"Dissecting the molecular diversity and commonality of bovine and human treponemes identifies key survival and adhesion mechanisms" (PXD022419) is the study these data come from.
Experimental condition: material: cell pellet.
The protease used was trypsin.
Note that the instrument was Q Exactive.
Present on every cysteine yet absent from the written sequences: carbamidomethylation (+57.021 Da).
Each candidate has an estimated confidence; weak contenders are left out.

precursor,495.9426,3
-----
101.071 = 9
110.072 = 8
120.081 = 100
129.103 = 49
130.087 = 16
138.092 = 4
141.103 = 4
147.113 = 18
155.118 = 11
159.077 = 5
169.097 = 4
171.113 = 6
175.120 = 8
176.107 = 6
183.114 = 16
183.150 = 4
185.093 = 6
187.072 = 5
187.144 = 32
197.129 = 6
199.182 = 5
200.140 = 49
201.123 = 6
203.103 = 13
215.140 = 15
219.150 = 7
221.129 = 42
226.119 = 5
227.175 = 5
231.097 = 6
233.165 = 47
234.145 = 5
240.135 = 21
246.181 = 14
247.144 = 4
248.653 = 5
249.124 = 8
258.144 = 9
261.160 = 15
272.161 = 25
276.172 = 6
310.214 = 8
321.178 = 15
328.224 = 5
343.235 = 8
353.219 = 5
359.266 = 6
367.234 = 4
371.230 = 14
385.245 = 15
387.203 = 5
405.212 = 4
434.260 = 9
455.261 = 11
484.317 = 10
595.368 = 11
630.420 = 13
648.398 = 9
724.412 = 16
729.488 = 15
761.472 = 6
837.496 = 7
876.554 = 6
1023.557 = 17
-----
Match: TFTLGEIEVHALR
Reliability: near certain
Runners-up: -
Mods: none
Molecular formula: C67H108N18O20
Backbone bonds with an ion: 7 of 12
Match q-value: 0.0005
Source protein: ABC transporter ATP-binding protein (FUT82_12190, A0A0B7GUL2)
Neutral mass: 1484.806 Da
Order not shown by the fragments: T1-F2, T3-L4, G5-E6, H10-L12
Marked peaks: 110.072 [Imm-H] | 120.081 [Imm-F] | 175.120 [y1] | 221.129 [a2] | 248.653 [y4 2+] | 249.124 [b2] | 272.161 [int. TLG] | 595.368 [y5] | 724.412 [y6] | 837.496 [y7] | 1023.557 [y9]
Probable second peptide in the scan: IFVSAILVK, charge 2, m/z 495.33; its peaks: 147.113 [y1] | 246.181 [y2] | 261.160 [b2] | 359.266 [y3] | 630.420 [y6] | 729.488 [y7] | 876.554 [y8]